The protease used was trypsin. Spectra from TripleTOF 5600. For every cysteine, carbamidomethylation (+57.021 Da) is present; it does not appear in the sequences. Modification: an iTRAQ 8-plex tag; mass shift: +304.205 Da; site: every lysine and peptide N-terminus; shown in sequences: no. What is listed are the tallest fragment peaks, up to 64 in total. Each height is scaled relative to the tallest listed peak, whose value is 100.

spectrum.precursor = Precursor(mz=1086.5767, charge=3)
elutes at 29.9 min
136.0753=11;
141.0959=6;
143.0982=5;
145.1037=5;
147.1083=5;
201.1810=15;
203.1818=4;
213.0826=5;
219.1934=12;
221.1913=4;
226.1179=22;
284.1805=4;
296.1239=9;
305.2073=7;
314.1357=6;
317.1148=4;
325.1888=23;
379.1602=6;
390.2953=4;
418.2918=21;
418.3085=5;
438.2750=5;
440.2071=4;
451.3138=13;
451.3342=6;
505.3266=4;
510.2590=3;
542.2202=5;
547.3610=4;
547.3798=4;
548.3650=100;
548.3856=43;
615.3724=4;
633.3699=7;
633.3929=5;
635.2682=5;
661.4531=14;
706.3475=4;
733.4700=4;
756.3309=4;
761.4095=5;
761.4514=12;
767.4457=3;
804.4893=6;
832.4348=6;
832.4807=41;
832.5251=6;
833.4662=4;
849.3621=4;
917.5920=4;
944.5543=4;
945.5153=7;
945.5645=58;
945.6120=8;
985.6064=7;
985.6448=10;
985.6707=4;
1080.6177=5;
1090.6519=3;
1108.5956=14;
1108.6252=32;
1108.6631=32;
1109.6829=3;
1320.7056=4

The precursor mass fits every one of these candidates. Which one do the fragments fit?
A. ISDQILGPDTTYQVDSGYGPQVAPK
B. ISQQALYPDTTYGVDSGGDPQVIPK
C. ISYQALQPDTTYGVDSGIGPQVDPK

Which one? B, ISQQALYPDTTYGVDSGGDPQVIPK.

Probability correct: 99%
Interpreted peaks:
136.0753  imm Y
226.1179  int(PQ)
296.1239  int(PDT-18)
314.1357  int(PDT)
325.1888  int(PQV)
390.2953  a1
418.2918  b1
451.3138  y1
505.3266  b2
548.3650  y2
615.3724  b3-18
633.3929  b3
635.2682  int(PDTTYG)
661.4531  y3
761.4514  b4
804.4893  a5
832.4807  b5
945.5645  b6
985.6448  y6
1108.6252  b7
1320.7056  b9